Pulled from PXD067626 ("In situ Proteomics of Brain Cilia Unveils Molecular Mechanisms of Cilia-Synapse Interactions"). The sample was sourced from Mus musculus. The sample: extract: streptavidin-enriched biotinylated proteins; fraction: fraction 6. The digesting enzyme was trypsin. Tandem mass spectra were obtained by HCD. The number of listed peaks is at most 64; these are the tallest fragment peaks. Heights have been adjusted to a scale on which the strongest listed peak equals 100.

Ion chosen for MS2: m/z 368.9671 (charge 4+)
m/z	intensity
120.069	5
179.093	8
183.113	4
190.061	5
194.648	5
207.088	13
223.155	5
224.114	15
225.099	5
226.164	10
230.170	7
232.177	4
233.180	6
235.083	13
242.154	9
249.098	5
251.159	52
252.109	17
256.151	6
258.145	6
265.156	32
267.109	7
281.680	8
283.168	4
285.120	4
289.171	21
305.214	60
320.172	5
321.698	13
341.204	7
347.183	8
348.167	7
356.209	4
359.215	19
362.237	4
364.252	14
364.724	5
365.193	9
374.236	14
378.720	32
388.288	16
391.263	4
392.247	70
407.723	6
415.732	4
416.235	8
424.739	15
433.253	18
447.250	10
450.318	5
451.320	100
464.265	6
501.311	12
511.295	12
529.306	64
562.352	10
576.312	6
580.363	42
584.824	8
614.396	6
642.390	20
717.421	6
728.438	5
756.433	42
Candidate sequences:
1. (+304.21)-SHLNHEK(+304.21) [99%]
Mods: a TMTpro tag on the N-terminus and a TMTpro tag on K7 | Formula: C52[13C]14H107N15[15N]4O18 | Monoisotopic mass: 1471.8393 Da | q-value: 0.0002 | Residues the ladder does not order: none
Peak assignments: 451.320 (y1), 226.164 (y1^2+), 580.363 (y2), 717.421 (y3), 359.215 (y3^2+), 416.235 (y4^2+), 392.247 (b1), 529.306 (b2), 265.156 (b2^2+), 642.390 (b3), 321.698 (b3^2+), 756.433 (b4), 378.720 (b4^2+), 447.250 (b5^2+), 562.352 (y2-18), 281.680 (y2-18^2+), 407.723 (y4-17^2+), 464.265 (y5-17^2+), 511.295 (b2-18), 256.151 (b2-18^2+), 364.252 (a1), 501.311 (a2), 614.396 (a3), 728.438 (a4), 224.114 (int(NH-28)), 249.098 (int(HE-18)), 252.109 (int(NH)), 267.109 (int(HE)), 365.193 (int(HLN)), 305.214 (intact tag)